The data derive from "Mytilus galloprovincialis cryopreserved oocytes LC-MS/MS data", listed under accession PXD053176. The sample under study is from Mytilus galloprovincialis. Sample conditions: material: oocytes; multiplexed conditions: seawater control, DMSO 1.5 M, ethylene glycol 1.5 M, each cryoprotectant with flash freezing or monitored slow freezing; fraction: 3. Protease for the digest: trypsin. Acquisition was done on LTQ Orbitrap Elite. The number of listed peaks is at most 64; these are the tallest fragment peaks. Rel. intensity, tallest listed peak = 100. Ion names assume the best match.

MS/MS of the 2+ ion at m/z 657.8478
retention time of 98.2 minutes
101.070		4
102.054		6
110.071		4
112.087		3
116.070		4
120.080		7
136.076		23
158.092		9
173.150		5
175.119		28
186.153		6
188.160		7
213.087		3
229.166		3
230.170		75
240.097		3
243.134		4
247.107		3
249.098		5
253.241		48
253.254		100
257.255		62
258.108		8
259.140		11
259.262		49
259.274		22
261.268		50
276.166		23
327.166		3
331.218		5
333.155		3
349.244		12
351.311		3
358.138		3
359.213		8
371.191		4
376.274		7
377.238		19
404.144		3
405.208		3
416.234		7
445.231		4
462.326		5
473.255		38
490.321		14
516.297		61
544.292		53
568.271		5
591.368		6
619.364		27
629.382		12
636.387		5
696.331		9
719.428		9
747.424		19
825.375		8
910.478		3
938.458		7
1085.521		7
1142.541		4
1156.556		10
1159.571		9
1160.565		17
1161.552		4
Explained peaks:
- y1, 175.119
- y2, 276.166
- y3, 405.208
- y4, 568.271
- y5, 696.331
- y6, 825.375
- y7, 938.458
- b1, 377.238
- b2, 490.321
- b3, 619.364
- b4, 747.424
- b5, 910.478
- y1-NH3, 158.092
- y2-NH3, 259.140
- a1, 349.244
- a2, 462.326
- a3, 591.368
- a4, 719.428
- int. IEQ, 371.191
- Q immonium, 101.070
- E immonium, 102.054
- R-NH3 immonium, 112.087
- F immonium, 120.080
- Y immonium, 136.076
- intact tag, 230.170
Peptide: [TMT6plex]-FIEQYETR
Chance of being right: 0.99
Other candidates: none found
Modified residues: a TMT 6/10/11-plex tag on the N-terminus; Formula: C57[13C]4H92N13[15N]O18; Calculated monoisotopic mass: 1313.6819 Da; Intensity explained: 34%; Species: Mytilus galloprovincialis; Residues whose order the peaks leave open: none